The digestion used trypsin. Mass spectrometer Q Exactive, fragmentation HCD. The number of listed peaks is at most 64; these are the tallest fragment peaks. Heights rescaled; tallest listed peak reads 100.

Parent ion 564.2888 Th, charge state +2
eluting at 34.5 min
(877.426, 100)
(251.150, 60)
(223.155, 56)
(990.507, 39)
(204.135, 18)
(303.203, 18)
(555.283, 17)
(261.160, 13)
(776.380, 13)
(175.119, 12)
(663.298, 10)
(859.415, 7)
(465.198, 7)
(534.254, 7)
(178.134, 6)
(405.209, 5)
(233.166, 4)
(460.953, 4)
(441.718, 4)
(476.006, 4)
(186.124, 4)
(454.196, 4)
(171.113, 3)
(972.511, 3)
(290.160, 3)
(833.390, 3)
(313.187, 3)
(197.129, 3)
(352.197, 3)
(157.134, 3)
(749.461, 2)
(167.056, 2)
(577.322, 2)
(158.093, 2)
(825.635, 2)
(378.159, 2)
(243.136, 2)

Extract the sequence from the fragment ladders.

A precursor at m/z 564.2888 with charge 2+ means a neutral mass of 1126.563 Da.

Take water plus a proton (19.018) as the start and read the y series from the C-terminus:
y1 175.119: +156.101 = R
y3 405.209: +230.090 = a gap (could be E + T, or M + V, in either order)
y4 534.254: +129.045 = E
y5 663.298: +129.044 = E
y6 776.380: +113.082 = L/I
y7 877.426: +101.046 = T
y8 990.507: +113.081 = L/I
Interval from the last y ion to the full peptide (MH+): 137.06 = H

We read the b series from the N-terminus, starting from a proton (1.007):
b2 251.150: +250.143 = a gap (could be H + L/I, in either order)
b3 352.197: +101.047 = T

So far the sequence reads HLTLEE{230.090}R, with masses in place of the unread parts. Read L as L or I.

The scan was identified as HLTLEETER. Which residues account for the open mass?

Gap 230.090 -> TE (230.090)
Calculated mass 1126.562 Da; observed 1126.563 Da.

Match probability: 99%
Assignments: 175.119 -> y1, 405.209 -> y3, 534.254 -> y4, 663.298 -> y5, 776.380 -> y6, 877.426 -> y7, 990.507 -> y8, 251.150 -> b2, 352.197 -> b3, 158.093 -> y1-NH3, 859.415 -> y7-H2O, 972.511 -> y8-H2O, 223.155 -> a2, 555.283 -> parent-H2O^2, 243.136 -> int. LE